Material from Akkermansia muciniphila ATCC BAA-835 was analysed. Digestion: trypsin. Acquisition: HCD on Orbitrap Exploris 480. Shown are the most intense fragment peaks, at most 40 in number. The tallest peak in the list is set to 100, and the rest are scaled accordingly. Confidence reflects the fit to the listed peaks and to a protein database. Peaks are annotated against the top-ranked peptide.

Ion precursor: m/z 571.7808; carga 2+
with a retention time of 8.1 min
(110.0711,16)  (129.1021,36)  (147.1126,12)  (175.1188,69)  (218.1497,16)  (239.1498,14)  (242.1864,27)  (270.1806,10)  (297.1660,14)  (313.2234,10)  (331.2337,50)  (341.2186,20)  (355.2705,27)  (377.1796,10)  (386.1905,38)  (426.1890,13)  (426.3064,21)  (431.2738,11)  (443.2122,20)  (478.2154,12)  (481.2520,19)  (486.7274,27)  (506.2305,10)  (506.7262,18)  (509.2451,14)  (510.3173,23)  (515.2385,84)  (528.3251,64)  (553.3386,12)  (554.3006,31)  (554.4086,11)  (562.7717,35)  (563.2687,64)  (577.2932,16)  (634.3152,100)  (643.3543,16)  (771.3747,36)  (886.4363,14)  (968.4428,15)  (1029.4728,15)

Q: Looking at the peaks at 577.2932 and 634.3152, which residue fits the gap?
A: They sit 57.0220 apart, and that matches glycine (G) (residue mass 57.0215).

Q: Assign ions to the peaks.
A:
- 175.12: y1
- 377.18: y3
- 577.29: y5
- 634.32: y6
- 771.37: y7
- 386.19: y7++
- 443.21: y8++
- 486.73: y9++
- 1029.47: y10
- 515.24: y10++
- 509.25: b5
- 968.44: b10
- 478.22: y9-NH3++
- 506.23: y10-H2O++
- 506.73: y10-NH3++
- 481.25: a5
- 562.77: precursor-H2O++
- 563.27: precursor-NH3++
- 110.07: immonium H

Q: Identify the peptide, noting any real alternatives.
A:
1. IGSNHGSLSDR [99%]

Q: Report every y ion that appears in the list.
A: y1, y3, y5, y6, y7, y8, y9 and y10.

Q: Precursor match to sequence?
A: The m/z should be 571.7811 in theory, so the error is -0.5 ppm.

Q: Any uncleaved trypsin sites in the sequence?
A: No, none.